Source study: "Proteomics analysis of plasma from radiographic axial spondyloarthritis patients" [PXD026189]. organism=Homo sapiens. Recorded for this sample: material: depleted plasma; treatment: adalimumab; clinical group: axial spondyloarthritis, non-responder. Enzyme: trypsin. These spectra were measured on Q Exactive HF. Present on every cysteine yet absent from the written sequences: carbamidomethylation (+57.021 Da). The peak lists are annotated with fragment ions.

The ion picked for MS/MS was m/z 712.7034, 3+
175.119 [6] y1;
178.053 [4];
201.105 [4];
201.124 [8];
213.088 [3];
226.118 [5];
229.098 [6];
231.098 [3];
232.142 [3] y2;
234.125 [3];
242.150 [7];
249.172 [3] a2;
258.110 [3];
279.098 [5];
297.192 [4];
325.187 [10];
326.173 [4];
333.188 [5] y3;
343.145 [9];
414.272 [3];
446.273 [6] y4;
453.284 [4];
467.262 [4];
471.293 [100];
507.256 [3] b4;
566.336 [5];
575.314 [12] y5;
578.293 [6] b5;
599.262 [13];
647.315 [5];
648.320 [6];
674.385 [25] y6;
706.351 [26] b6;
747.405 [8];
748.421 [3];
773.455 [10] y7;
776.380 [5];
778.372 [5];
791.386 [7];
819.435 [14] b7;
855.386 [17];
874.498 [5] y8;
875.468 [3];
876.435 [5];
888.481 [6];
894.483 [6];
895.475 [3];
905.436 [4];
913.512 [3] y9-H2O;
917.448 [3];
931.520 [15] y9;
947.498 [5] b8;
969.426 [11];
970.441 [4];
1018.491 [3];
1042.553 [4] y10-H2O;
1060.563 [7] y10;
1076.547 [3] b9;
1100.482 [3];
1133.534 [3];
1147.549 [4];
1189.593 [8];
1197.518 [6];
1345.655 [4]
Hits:
1. (+26.02)-LHTEAQIQEEGTVVELTGR | 85%
2. none of these | 15%
Mods: an acetaldehyde adduct on the N-terminus | Mass error: +1.2 ppm | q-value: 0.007 | Observed mass: 2135.088 Da